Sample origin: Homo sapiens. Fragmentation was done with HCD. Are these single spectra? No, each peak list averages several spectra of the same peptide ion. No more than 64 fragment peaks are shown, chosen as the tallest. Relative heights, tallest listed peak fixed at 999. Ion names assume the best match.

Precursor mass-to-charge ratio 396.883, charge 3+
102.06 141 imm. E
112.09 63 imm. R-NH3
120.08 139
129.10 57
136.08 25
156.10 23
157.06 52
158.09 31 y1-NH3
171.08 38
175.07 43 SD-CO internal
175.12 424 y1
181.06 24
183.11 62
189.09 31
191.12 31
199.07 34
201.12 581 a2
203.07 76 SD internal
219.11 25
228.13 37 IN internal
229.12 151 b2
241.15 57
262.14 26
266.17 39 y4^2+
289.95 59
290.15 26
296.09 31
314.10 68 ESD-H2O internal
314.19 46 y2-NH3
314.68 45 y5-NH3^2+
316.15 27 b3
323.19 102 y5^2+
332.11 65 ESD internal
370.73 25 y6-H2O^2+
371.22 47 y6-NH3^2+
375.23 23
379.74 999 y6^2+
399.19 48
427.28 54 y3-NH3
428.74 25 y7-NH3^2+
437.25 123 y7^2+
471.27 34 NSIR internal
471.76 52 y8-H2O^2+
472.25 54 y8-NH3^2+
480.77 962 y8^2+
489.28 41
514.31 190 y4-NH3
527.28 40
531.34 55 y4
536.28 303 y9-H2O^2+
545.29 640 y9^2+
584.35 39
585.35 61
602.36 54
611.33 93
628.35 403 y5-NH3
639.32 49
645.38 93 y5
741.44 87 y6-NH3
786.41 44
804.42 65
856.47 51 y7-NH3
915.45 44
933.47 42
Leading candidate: VESDINSIRR - about even; or VESDINSLRR - about even
The sequence fits with Ile and with Leu.